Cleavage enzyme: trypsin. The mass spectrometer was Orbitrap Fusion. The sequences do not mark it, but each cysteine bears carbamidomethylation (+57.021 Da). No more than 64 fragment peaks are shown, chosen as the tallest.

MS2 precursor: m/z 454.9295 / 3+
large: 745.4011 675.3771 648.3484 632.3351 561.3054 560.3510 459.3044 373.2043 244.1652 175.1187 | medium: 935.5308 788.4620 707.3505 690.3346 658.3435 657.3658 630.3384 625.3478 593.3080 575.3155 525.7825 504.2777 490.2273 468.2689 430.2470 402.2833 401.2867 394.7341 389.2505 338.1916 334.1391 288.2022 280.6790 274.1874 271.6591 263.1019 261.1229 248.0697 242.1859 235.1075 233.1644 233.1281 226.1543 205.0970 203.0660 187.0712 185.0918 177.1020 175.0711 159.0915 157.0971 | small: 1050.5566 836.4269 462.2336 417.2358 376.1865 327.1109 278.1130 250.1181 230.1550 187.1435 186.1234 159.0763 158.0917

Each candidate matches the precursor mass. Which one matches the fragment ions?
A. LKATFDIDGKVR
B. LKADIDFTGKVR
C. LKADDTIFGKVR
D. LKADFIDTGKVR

Answer: D

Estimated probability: 99%
Interpreted peaks:
- y6, 675.3771
- y5, 560.3510
- y1, 175.1187
- y10²⁺, 561.3054
- y4, 459.3044
- y7, 788.4620
- int(ADF), 334.1391
- b5, 575.3155
- y5²⁺, 280.6790
- y8²⁺, 468.2689
- y8, 935.5308
- y11²⁺, 625.3478
- y2, 274.1874
- y3, 402.2833
- y9²⁺, 525.7825
- y7²⁺, 394.7341
- y6-H2O, 657.3658
- b2, 242.1859
- y6²⁺, 338.1916
- y9, 1050.5566
- y11³⁺, 417.2358
- y1-NH3, 158.0917
- y4²⁺, 230.1550
- int(KADF), 462.2336
- int(DFI), 376.1865